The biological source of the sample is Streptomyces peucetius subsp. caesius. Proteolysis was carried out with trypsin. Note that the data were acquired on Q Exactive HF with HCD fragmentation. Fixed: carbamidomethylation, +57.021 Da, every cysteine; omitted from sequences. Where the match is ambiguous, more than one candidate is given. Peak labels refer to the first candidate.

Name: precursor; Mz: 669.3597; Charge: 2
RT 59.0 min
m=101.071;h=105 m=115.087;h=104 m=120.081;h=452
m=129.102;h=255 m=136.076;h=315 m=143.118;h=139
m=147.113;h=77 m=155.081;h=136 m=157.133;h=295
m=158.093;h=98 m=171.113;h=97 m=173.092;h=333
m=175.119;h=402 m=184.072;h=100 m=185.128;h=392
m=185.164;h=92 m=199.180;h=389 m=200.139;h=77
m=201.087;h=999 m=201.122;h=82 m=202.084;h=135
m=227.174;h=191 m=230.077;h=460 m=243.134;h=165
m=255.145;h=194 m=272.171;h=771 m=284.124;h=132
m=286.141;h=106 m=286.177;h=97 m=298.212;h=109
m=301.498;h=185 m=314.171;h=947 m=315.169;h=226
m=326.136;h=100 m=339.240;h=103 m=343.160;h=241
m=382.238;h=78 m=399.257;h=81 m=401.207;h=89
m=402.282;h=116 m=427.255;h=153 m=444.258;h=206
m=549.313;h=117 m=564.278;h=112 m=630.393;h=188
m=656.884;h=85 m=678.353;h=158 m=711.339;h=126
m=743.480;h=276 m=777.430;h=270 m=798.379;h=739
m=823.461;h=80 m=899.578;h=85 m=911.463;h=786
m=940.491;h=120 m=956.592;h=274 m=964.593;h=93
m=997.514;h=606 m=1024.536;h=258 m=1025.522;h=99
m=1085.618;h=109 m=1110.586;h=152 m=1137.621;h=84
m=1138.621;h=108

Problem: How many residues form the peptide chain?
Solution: 11 residues.

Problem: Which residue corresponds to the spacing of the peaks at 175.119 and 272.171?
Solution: The distance between the peaks is 97.052, which fits the residue mass of proline (P), 97.053.

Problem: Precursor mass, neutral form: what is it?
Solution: First m/z − 1.00728, then × 2: 1336.705 Da.

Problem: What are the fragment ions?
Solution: 201.087 b2, 314.171 b3, 911.463 y7, 272.171 y2, 798.379 y6, 120.081 immonium F, 175.119 y1, 199.180 int LI-CO, 173.092 a2, 136.076 immonium Y, 255.145 y2-NH3, 227.174 int LI, 243.134 int EL, 427.255 b4, 564.278 y4, 1138.621 y9 isotope, 158.093 y1-NH3, 286.177 a3, 1137.621 y9, 201.122 int LS

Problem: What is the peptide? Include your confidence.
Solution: AELILSFYEPR
Assignment confidence: almost certain, 99%
Other possibilities: none
Probable co-eluting peptide: NDLGYVENFLR/2 at m/z 670.34, with 230.077 b2, 343.160 b3, 549.313 y4, 678.353 y5, 777.430 y6, 940.491 y7, 997.514 y8